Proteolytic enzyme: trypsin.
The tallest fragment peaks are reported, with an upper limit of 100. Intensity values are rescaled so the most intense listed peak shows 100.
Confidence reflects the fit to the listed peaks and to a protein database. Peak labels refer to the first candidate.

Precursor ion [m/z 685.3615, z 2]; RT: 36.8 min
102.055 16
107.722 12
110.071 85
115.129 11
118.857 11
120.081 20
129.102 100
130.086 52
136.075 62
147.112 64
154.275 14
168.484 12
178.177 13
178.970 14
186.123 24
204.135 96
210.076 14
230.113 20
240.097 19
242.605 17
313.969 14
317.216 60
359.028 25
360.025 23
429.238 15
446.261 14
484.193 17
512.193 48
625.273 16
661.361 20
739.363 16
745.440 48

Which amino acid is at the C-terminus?
Lysine, K.

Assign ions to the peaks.
102.055 -> a(1); 110.071 -> H immonium; 129.102 -> y(1)-H2O; 130.086 -> y(1)-NH3; 147.112 -> y(1); 186.123 -> y(2)-H2O; 204.135 -> y(2); 317.216 -> y(3); 429.238 -> y(4)-NH3; 446.261 -> y(4); 484.193 -> a(4); 512.193 -> b(4); 625.273 -> b(5); 745.440 -> y(7)

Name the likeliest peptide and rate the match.
EMNHILSVEIGK (near certain, 99%)

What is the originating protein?
Acetyl-coenzyme A synthetase (acsA, A0AAD1DBD0, Helicobacter pylori), residues 592 to 603; it is shared, with other genes numbering 4.

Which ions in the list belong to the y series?
y1, y2, y3, y4 and y7.